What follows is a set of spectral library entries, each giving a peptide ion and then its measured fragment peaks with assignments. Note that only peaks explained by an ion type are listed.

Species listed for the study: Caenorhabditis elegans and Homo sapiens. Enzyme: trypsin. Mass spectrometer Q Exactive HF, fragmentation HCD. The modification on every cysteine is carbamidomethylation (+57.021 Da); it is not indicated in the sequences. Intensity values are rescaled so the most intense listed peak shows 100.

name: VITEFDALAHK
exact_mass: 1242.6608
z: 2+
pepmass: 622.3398
masses: [86.097,88.040,102.056,110.072,120.081,129.102,130.087,147.113,159.077,185.165,187.072,187.145,195.150,197.129,203.103,209.105,213.088,213.160,215.140,231.097,266.161,284.172,296.195,314.207,355.209,468.295,539.333,654.361,801.428,930.472,1013.506,1031.518]
heights: [69.6,2.3,6.3,16.5,11.9,12.0,7.1,13.3,2.7,100.0,4.5,4.2,2.5,4.2,13.2,6.9,3.6,34.1,6.0,13.2,10.5,26.6,5.1,3.6,15.6,5.1,9.2,7.0,17.3,7.9,4.1,28.8]
ann: ["imm(L/I)","imm(D)","imm(E)","imm(H)","imm(F)","y1-H2O+","y1-NH3+","y1+","DA-CO internal","a2+","DA internal","IT-CO internal","b2-H2O+","IT-H2O internal","TE-CO internal","AH internal","TE-H2O internal","b2+","IT internal","TE internal","y2-H2O+","y2+","b3-H2O+","b3+","y3+","y4+","y5+","y6+","y7+","y8+","y9-H2O+","y9+"]
Posterior probability: 0.99

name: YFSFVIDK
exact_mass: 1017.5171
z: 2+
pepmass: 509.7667
masses: [72.082,84.081,86.097,88.040,120.081,129.103,130.087,136.076,147.113,207.113,235.108,262.140,283.144,334.177,375.224,474.293,708.386]
heights: [17.3,14.6,100.0,2.5,40.0,15.4,12.2,59.3,17.1,3.7,13.9,11.5,20.9,8.3,8.1,2.0,6.0]
ann: ["imm(V)","imm(K-NH3)","imm(L/I)","imm(D)","imm(F)","y1-H2O+","y1-NH3+","imm(Y)","y1+","FS-CO internal","FS internal","y2+","a2+","SFV internal","y3+","y4+","y6+"]
Posterior probability: 0.99

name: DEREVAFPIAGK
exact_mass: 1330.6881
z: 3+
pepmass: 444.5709
masses: [101.071,102.056,120.081,129.066,129.102,130.086,143.118,147.113,157.134,171.113,183.149,185.129,186.124,187.108,204.135,211.144,243.158,275.171,282.181,388.256,485.309,530.218,601.293,629.289,672.331,700.327,819.395,847.397]
heights: [10.0,8.9,100.0,5.8,31.7,16.8,10.0,33.3,6.3,6.7,22.8,6.4,5.5,44.3,16.6,12.3,21.0,36.3,10.4,10.0,30.3,10.4,6.0,14.1,9.2,33.2,5.5,4.9]
ann: ["AG-CO internal","imm(E)","imm(F)","AG internal","y1-H2O+","y1-NH3+","VA-CO internal","y1+","IA-CO internal","VA internal","PI-CO internal","IA internal","y2-H2O+","y2-NH3+","y2+","PI internal","y5++","y3+","PIA internal","y4+","y5+","b4+","a5+","b5+","a6+","b6+","a7+","b7+"]
Posterior probability: 0.99